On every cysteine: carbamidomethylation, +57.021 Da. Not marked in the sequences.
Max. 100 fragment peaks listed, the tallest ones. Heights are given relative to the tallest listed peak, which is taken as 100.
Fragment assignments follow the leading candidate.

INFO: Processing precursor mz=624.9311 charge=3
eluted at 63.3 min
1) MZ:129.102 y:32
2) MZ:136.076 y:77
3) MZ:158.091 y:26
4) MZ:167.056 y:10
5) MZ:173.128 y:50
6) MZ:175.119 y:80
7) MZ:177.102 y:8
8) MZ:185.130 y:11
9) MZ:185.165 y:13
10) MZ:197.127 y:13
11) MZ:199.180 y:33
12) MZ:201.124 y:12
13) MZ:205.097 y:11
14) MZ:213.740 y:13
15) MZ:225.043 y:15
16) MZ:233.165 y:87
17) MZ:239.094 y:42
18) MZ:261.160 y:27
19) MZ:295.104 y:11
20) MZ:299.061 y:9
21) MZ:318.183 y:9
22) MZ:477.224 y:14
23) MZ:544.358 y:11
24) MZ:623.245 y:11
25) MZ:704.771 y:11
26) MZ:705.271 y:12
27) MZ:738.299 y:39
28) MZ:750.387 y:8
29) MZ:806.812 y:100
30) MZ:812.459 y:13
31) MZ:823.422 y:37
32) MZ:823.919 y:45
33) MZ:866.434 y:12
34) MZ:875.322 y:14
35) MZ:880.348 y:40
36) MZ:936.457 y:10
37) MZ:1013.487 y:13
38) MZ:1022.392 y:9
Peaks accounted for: 175.119 y1 +R, 477.224 y4 +AAC, 738.299 y6 +CT, 875.322 y7 +D(+21.98), 623.245 y11++, 704.771 y12++ +Y, 806.812 y14++ +GF, 880.348 y15++ +F, 261.160 b2 +IF, 318.183 b3 +G, 158.091 y1-NH3, 233.165 a2, 177.102 internal FG-CO, 205.097 internal FG, 136.076 immonium Y, 705.271 y12++ isotope
Top candidate: IFGFYNAGQDCTAACR + a sodium ion in place of a proton (+21.982 Da) (site open)
Estimated confidence: very likely
Source protein: Aminobutyraldehyde dehydrogenase (SAMN04488557_2568, A0A1I7NL48) | Observed mass: 1871.771 Da

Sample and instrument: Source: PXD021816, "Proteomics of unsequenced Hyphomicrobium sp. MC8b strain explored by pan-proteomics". Sample species: Hyphomicrobium sp. MC8b. Differential label-free shotgun proteomics of the unsequenced dichloromethane-degrading bacterium Hyphomicrobium sp. MC8b grown with dichloromethane or methanol as sole carbon source (five biological replicates each in the study), searched against a pan-proteome database of 13 Hyphomicrobium genomes. The aim was to identify proteins needed for dichloromethane degradation, notably the DcmA dehalogenase. Sample details: strain: MC8b; material: cells; medium: mineral minimal medium; time: exponential phase; genome: PRJEB40967. Proteolysis was carried out with trypsin. Acquisition instrument: Q Exactive HF.